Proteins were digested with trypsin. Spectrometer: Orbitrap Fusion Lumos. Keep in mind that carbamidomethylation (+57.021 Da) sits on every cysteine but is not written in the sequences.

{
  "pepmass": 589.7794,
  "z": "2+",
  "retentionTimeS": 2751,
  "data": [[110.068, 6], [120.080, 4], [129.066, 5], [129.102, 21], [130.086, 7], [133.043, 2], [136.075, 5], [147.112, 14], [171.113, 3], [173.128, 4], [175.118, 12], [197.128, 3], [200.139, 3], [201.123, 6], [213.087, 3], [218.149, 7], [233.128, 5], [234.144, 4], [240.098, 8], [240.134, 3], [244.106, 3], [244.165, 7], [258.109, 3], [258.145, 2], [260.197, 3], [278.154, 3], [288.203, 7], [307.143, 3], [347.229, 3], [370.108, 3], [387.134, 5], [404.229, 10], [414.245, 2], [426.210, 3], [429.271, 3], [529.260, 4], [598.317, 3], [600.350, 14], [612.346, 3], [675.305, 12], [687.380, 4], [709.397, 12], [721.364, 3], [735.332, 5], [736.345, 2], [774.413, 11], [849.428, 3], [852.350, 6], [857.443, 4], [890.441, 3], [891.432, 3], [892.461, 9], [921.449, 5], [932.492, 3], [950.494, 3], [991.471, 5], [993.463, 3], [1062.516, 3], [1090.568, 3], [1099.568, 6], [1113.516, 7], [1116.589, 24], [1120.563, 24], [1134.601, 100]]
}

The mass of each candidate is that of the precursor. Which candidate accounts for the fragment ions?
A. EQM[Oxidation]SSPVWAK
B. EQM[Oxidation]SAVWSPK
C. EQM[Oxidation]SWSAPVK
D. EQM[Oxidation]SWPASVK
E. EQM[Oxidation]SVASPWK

The answer is EQM[Oxidation]SSPVWAK, option A.

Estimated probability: 0.99
Interpreted peaks: 129.102 (y1-H2O) | 600.350 (y5) | 147.112 (y1) | 774.413 (y7) | 404.229 (y3) | 240.098 (b2-H2O) | 218.149 (y2) | 130.086 (y1-NH3) | 201.123 (y2-NH3) | 387.134 (b3-H2O) | 921.449 (y8) | 687.380 (y6) | 258.109 (b2) | 200.139 (y2-H2O)